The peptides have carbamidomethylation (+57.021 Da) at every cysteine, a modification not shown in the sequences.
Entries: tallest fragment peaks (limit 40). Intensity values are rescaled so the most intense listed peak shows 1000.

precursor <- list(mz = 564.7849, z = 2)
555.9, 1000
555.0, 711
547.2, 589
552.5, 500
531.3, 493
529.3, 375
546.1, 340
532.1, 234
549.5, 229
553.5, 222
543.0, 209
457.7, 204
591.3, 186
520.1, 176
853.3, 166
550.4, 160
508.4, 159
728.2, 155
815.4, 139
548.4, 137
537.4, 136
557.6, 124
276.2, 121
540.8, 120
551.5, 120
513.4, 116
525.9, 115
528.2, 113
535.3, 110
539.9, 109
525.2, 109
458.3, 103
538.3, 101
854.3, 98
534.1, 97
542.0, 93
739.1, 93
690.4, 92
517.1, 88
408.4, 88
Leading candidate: LTVSHGEETR (99%)
Modifications: none; Theoretical neutral mass: 1127.5571 Da; Precursor mass error: -1.6 ppm; Cleavages seen: 6 of 9; Neutral mass: 1127.555 Da; Order not shown by the fragments: G6-E8, T9-R10
Ions assigned:
555.9 → precursor-18^2
457.7 → y8^2
591.3 → y5
853.3 → b8
508.4 → y9^2
728.2 → y6
815.4 → y7
276.2 → y2
854.3 → b8 isotope
408.4 → y7^2

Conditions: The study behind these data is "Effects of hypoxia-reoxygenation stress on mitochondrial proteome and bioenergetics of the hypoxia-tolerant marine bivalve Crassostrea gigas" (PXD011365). The sample was prepared from Magallana gigas. The sample: material: gill mitochondria; extract: phosphoprotein-enriched mitochondrial proteins. Proteins were proteolysed with trypsin. MS2 resolution: low (0.5 m/z tolerance).